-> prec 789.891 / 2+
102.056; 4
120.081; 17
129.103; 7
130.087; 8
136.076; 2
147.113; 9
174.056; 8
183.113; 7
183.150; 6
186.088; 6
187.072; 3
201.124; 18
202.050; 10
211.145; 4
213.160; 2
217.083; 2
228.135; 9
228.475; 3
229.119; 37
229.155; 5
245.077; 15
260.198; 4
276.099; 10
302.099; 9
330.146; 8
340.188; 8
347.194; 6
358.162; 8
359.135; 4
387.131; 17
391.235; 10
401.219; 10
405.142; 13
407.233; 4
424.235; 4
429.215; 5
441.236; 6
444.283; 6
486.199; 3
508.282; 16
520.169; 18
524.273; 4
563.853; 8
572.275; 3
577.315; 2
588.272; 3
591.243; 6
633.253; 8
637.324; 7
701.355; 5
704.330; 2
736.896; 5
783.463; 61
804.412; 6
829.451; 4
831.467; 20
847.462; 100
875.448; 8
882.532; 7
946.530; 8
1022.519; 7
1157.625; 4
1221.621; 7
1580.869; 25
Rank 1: LDEGW[Dioxidation]VPLETM[Oxidation]IK (prob. 90%)
Modified residues: dioxidation on W5 and oxidation on M11; Calculated mass: 1577.7647 Da; Share of listed intensity explained: 62%; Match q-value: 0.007
Peaks accounted for: imm E 102.056, y1-H2O 129.103, y1-NH3 130.087, y1 147.113, a2 201.124, b2 229.119, y2 260.198, int. DEG 302.099, int. PLE 340.188, b3 358.162, int. EGW[Dioxidation]-H2O 387.131, int. EGW[Dioxidation] 405.142, y3 407.233, y7++ 424.235, int. PLET 441.236, y4-CH4SO 444.283, y4 508.282, int. DEGW[Dioxidation] 520.169, int. PLETM[Oxidation] 588.272, b5 633.253, y5 637.324, int. PLETM[Oxidation]I 701.355, y7-CH4SO 783.463, y7-H2O 829.451, y7 847.462, y8-CH4SO 882.532, y8 946.530, y10-CH4SO 1157.625, y10 1221.621

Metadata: Sample from Mus musculus. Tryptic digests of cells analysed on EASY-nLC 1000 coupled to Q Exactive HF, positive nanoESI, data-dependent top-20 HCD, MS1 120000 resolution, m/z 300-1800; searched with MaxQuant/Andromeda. The peptides come from proteins digested with trypsin. Instrument used: Q Exactive HF. Where isotope peaks gave a fragment's charge, it was converted to its singly charged m/z.